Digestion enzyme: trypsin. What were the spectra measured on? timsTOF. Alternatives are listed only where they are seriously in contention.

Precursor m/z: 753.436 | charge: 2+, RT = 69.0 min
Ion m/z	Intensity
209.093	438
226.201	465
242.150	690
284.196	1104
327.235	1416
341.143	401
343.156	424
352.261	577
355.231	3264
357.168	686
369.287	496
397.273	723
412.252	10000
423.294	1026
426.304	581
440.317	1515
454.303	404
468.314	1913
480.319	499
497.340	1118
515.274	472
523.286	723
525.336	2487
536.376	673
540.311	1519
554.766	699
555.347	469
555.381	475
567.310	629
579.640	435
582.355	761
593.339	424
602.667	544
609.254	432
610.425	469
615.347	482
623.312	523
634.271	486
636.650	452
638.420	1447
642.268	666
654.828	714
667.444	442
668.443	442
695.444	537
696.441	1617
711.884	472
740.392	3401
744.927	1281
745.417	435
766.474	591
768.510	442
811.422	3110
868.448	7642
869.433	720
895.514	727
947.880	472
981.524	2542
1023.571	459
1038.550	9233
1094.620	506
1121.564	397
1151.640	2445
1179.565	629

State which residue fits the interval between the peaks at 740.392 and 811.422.
The match is alanine (A): gap 71.030, residue mass 71.037.

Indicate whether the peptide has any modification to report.
No reportable modification.

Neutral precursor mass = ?
The value is 1504.857 Da, the product of (m/z − 1.00728) and 2.

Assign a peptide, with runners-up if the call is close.
ALGLLGLGAEAQPPAK
P(correct): 99%

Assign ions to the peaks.
b3 = 242.150; LGL internal = 284.196; a4 = 327.235; b4 = 355.231; y4 = 412.252; a5 = 440.317; b5 = 468.314; a6 = 497.340; y5-NH3 = 523.286; b6 = 525.336; y5 = 540.311; y12-H2O++ = 567.310; a7 = 610.425; b7 = 638.420; a8 = 667.444; b8 = 695.444; y7 = 740.392; precursor-NH3++ = 744.927; b9 = 766.474; y8 = 811.422; y9 = 868.448; b10 = 895.514; y10 = 981.524; y11 = 1038.550; b12 = 1094.620; y12 = 1151.640

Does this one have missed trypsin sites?
None present.